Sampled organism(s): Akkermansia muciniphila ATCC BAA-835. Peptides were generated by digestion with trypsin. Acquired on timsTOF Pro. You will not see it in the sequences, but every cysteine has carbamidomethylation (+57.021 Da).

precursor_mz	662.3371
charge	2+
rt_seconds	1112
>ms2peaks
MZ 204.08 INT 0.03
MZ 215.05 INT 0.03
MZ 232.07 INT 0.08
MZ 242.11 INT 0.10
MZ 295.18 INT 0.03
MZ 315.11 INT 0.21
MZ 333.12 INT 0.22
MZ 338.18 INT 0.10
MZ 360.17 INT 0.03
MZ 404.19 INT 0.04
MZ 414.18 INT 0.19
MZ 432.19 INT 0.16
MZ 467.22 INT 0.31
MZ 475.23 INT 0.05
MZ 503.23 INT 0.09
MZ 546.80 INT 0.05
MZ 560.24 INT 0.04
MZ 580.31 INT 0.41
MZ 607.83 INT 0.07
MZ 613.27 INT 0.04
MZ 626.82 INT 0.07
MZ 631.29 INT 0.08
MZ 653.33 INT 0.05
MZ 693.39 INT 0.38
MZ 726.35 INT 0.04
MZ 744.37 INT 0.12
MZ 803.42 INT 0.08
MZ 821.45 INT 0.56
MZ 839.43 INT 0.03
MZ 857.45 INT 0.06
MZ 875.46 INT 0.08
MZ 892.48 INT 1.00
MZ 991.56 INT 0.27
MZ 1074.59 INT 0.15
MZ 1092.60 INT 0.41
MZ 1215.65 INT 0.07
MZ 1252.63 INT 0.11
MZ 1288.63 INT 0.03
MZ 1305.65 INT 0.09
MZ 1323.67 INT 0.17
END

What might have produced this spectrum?
ACTVAQLIEYR
How sure: 99%

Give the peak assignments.
y7 892.48, y6 821.45, y9 1092.60, y4 580.31, y5 693.39, y3 467.22, y8 991.56, b3 333.12, b3-H2O 315.11, b4-H2O 414.18, precursor 1323.67, b4 432.19, y9-H2O 1074.59, b7 744.37, y10 1252.63, y2 338.18, b5 503.23, y7-NH3 875.46, b6 631.29, b2 232.07, y10++ 626.82, b8 857.45, precursor-H2O++ 653.33, y9++ 546.80, a5 475.23, b7-H2O 726.35, b6-H2O 613.27, a2 204.08

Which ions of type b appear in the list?
b2, b3, b4, b5, b6, b7 and b8.

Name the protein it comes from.
Riboflavin biosynthesis protein RibBA (ribBA, B2UNE8), residues 193 to 203.

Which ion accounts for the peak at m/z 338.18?
m/z 338.18, ion y2, the last 2 residues (YR), charge 1+.

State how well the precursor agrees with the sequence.
Referenced to the computed m/z of 662.3399, the error is -4.2 ppm.